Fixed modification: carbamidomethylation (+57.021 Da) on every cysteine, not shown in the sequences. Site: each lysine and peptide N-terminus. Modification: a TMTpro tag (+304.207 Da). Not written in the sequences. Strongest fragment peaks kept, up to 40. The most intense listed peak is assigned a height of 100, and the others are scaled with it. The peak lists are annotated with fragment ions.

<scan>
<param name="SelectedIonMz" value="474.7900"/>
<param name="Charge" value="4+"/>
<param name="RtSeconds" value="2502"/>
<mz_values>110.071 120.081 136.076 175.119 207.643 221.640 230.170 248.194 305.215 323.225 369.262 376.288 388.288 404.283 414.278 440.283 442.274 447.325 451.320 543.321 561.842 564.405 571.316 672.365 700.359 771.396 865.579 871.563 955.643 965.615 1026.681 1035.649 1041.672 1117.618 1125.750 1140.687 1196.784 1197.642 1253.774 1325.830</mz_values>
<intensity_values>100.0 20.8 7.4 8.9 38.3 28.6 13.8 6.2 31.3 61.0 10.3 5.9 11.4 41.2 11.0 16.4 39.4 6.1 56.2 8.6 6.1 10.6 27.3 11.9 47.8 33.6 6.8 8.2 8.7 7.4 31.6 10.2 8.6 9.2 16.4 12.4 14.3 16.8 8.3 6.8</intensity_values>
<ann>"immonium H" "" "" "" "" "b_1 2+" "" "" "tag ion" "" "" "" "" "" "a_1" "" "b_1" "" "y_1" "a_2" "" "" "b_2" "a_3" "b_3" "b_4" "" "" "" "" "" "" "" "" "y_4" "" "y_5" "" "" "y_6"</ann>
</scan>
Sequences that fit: {"HEEALKEK": "99%"}
Modifications: only the fixed ones | Formula: C66[13C]21H145N15[15N]6O24 | Calculated mass: 1895.1298 Da | Explained intensity: 52% | Backbone bonds with an ion: 5 of 7 | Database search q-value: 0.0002 | Observed mass: 1895.131 Da | Order not fixed by the main ion series: L5-E7

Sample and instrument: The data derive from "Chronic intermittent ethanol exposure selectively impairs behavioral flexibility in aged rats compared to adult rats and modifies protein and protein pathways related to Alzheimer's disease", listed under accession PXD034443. The sample was taken from Rattus norvegicus. Sample conditions: material: hippocampus; time: young adult (8 weeks old at start); tmt mix: ethanol gavage and water gavage rats; fraction: 9. Enzyme used for proteolysis: trypsin. What were the spectra measured on? Q Exactive HF.